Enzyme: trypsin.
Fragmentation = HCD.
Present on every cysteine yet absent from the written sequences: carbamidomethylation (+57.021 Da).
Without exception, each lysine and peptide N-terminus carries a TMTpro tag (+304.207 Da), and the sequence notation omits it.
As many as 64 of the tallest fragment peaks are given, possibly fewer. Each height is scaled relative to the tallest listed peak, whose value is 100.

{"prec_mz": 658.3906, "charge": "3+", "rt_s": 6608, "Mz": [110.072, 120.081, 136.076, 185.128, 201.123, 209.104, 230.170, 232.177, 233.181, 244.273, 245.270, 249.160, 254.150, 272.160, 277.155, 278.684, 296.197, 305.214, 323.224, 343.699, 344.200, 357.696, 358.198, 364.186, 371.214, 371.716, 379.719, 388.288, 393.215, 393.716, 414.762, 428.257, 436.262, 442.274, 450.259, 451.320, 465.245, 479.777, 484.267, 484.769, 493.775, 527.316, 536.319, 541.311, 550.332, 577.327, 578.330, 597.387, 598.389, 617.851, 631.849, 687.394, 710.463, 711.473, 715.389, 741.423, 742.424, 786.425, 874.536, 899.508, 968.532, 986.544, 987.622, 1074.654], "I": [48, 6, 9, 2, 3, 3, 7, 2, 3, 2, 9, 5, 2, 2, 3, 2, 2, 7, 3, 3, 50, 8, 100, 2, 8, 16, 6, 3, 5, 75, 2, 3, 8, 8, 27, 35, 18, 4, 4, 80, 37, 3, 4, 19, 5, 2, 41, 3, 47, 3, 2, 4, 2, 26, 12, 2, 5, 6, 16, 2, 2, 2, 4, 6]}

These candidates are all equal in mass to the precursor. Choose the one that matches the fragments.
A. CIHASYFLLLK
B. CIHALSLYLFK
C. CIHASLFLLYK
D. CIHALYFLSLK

B

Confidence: firm
Peak identities: 451.320 -> y1 +K; 598.389 -> y2 +F; 711.473 -> y3 +L; 874.536 -> y4 +Y; 987.622 -> y5 +L; 1074.654 -> y6 +S; 465.245 -> b1 +C; 578.330 -> b2 +I; 715.389 -> b3 +H; 358.198 -> b3^2; 786.425 -> b4 +A; 393.716 -> b4^2; 899.508 -> b5 +L; 450.259 -> b5^2; 986.544 -> b6 +S; 493.775 -> b6^2; 631.849 -> b8^2 +LY; 968.532 -> b6-H2O; 484.769 -> b6-H2O^2; 541.311 -> b7-H2O^2; 550.332 -> a2; 687.394 -> a3; 185.128 -> internal AL; 201.123 -> internal LS; 209.104 -> internal HA; 249.160 -> internal LY-CO; 254.150 -> internal ALS-H2O; 272.160 -> internal ALS; 277.155 -> internal LY; 364.186 -> internal SLY; 110.072 -> imm(H); 120.081 -> imm(F); 136.076 -> imm(Y); 305.214 -> cleaved tag